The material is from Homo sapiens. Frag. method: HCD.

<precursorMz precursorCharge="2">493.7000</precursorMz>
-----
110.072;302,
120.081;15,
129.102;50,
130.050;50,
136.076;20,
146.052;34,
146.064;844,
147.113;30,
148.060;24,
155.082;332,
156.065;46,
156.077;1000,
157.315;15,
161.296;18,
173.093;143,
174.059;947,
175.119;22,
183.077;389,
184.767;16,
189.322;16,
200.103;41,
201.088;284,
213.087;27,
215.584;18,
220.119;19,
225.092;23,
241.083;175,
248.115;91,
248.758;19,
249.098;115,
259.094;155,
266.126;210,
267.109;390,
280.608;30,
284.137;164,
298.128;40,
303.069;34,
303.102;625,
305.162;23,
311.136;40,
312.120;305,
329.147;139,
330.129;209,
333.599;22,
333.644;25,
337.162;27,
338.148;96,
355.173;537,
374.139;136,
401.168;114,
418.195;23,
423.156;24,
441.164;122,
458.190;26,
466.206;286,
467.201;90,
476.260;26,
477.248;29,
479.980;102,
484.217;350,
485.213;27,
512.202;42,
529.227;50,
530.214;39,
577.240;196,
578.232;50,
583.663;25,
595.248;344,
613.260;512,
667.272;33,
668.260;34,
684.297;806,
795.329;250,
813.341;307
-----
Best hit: (+42.01)-MEAEEAQH
How sure: 99%
Could also be: nothing close
Modified residues: acetylation on the N-terminus
Intensity explained: 84%
Protein: Rho guanine nucleotide exchange factor 35 (ARHGEF35, A5YM69)
Protein's organism: Homo sapiens
Observed mass: 985.385 Da
Order not shown by the fragments: none
What each peak is: 110.072 (imm(H)); 146.064 (a1); 156.077 (y1); 173.093 (internal-EA-CO); 174.059 (b1); 183.077 (internal-EA-H2O); 200.103 (internal-AQ); 201.088 (internal-EA); 241.083 (internal-EE-H2O); 259.094 (internal-EE); 266.126 (y2-H2O); 267.109 (y2-NH3); 284.137 (y2); 298.128 (y5-H2O++); 303.102 (b2); 311.136 (internal-EAQ-H2O); 312.120 (internal-EAE-H2O); 329.147 (internal-EAQ); 330.129 (internal-EAE); 333.644 (y6-H2O++); 337.162 (y3-H2O); 338.148 (y3-NH3); 355.173 (y3); 374.139 (b3); 401.168 (internal-AEEA); 458.190 (internal-EEAQ); 466.206 (y4-H2O); 484.217 (y4); 595.248 (y5-H2O); 613.260 (y5); 667.272 (y6-NH3); 684.297 (y6); 795.329 (y7-H2O); 813.341 (y7)